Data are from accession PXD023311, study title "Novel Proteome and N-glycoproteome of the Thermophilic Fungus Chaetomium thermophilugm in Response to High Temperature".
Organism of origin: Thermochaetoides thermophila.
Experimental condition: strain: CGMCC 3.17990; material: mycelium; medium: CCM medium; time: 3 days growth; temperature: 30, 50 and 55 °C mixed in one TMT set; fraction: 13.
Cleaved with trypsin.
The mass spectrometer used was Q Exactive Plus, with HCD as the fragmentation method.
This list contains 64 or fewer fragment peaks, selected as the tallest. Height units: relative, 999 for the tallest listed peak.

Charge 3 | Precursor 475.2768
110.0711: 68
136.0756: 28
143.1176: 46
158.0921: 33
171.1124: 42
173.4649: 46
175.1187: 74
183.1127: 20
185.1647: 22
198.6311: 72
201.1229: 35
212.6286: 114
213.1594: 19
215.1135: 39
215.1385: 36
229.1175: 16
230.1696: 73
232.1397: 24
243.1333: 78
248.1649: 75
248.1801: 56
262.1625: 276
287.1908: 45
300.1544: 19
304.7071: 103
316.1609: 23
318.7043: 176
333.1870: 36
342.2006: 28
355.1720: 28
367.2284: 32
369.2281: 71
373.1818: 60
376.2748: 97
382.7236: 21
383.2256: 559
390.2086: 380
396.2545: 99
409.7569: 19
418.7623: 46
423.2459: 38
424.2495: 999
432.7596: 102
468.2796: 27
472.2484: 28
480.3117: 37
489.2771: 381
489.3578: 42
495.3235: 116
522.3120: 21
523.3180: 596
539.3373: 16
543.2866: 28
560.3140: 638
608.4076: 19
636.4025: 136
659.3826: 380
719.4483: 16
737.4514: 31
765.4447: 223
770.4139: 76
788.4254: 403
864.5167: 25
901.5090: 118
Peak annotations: 424.2495 -> b2 | 560.3140 -> y6 | 523.3180 -> b3 | 383.2256 -> b5^2 | 788.4254 -> y8 | 489.2771 -> y5 | 659.3826 -> y7 | 390.2086 -> y4 | 262.1625 -> b3^2 | 765.4447 -> b5 | 318.7043 -> b4^2 | 636.4025 -> b4 | 901.5090 -> y9 | 495.3235 -> a3 | 212.6286 -> b2^2 | 432.7596 -> b6^2 | 396.2545 -> a2 | 243.1333 -> int(LE) | 770.4139 -> y8-H2O | 175.1187 -> y1 | 230.1696 -> tag ion | 110.0711 -> Imm-H | 373.1818 -> y4-NH3 | 143.1176 -> int(VA-CO) | 287.1908 -> b1 | 171.1124 -> int(VA) | 215.1135 -> y2-NH3 | 215.1385 -> int(LE-CO) | 333.1870 -> y3 | 201.1229 -> int(EV-CO) | 158.0921 -> y1-NH3 | 737.4514 -> a5 | 342.2006 -> int(VLE) | 543.2866 -> y6-NH3 | 472.2484 -> y5-NH3 | 468.2796 -> b7^2 | 864.5167 -> b6 | 232.1397 -> y2 | 316.1609 -> y3-NH3 | 185.1647 -> int(VL-CO) | 300.1544 -> int(EVA) | 213.1594 -> int(VL) | 608.4076 -> a4 | 229.1175 -> int(EV)
Suggested sequence: [TMT6plex]-GHVLEVAVGTGR, probability 0.99
Modified residues: a TMT 6/10/11-plex tag on the N-terminus | Elemental formula: C59[13C]4H107N18[15N]O18 | Monoisotopic mass: 1422.8146 Da | Bonds covered: 11 of 11 | Protein match: Methyltransferase-like protein (CTHT_0042840, G0SAM8) | Protein positions: 213-224 | Species: Chaetomium thermophilum | Measured neutral mass: 1422.809 Da